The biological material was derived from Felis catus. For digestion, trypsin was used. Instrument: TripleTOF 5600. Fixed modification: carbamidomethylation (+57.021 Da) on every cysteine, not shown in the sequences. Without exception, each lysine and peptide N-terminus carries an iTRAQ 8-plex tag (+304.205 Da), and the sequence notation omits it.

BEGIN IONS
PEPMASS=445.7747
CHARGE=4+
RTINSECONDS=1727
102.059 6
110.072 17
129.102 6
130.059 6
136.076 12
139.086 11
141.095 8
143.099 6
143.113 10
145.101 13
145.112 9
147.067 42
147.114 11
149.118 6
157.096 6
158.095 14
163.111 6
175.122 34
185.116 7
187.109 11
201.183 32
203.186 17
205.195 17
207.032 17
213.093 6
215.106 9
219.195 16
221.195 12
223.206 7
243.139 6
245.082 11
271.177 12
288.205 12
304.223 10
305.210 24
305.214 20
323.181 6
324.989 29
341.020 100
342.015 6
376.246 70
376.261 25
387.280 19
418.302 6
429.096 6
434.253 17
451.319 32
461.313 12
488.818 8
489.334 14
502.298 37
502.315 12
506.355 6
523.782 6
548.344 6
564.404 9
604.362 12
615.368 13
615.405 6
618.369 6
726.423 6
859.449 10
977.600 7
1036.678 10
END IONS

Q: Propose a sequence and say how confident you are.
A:
  ALKDEIDVLR, 99%

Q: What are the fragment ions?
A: 376.246: b1; 502.298: y4; 175.122: y1; 305.214: intact tag; 489.334: b2; 158.095: y1-NH3; 461.313: b3(2+); 271.177: y2-NH3; 288.205: y2; 859.449: y7; 1036.678: b4; 726.423: y6-H2O; 243.139: y4-NH3(2+)